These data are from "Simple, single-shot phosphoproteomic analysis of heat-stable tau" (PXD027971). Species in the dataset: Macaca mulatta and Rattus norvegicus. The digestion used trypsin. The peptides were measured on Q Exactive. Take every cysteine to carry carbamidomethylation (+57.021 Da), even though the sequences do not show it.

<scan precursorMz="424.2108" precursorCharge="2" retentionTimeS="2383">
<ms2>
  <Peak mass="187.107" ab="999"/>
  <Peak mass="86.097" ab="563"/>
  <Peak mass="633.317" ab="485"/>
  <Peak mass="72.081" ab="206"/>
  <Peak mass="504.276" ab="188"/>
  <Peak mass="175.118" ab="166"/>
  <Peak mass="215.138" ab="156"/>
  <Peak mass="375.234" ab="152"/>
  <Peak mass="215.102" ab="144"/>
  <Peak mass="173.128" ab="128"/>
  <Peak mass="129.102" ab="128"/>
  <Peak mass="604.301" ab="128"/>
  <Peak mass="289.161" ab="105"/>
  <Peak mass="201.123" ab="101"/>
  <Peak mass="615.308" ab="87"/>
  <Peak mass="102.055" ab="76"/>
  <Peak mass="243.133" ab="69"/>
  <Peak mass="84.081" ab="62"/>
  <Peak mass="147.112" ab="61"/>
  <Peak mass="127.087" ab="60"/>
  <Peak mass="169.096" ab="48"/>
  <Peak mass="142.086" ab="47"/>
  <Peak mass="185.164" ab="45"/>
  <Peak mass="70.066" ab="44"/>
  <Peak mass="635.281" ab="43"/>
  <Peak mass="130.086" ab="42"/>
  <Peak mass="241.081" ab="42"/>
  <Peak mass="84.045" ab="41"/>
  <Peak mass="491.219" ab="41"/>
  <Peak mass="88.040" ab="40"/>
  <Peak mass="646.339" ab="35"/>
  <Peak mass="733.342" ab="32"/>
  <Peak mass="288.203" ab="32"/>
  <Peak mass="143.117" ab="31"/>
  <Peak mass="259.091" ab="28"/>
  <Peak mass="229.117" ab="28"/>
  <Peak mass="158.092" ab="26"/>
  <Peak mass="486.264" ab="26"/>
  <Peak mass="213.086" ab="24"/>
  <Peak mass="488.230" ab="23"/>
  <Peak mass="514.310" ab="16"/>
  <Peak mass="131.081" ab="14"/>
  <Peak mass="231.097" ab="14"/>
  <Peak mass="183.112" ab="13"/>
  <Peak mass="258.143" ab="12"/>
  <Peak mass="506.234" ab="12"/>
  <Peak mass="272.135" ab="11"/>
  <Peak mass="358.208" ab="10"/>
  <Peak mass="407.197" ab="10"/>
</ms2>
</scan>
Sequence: DVEESIR
Est. probability: 0.99
Also possible: none in contention
Chemical formula: C34H58N10O15 | Calculated mass: 846.4083 Da | Error: -1.5 ppm | Order taken from the database: D1-V2
Fragment annotation:
- 175.12: y1
- 288.20: y2
- 375.23: y3
- 504.28: y4
- 633.32: y5
- 215.10: b2
- 158.09: y1-NH3
- 358.21: y3-NH3
- 486.26: y4-H2O
- 615.31: y5-H2O
- 88.04: a1
- 187.11: a2
- 173.13: internal SI-CO
- 183.11: internal SI-H2O
- 201.12: internal SI
- 229.12: internal VE
- 231.10: internal EE-CO
- 241.08: internal EE-H2O
- 259.09: internal EE
- 72.08: immonium V
- 84.05: immonium E-H2O
- 86.10: immonium L/I
- 102.06: immonium E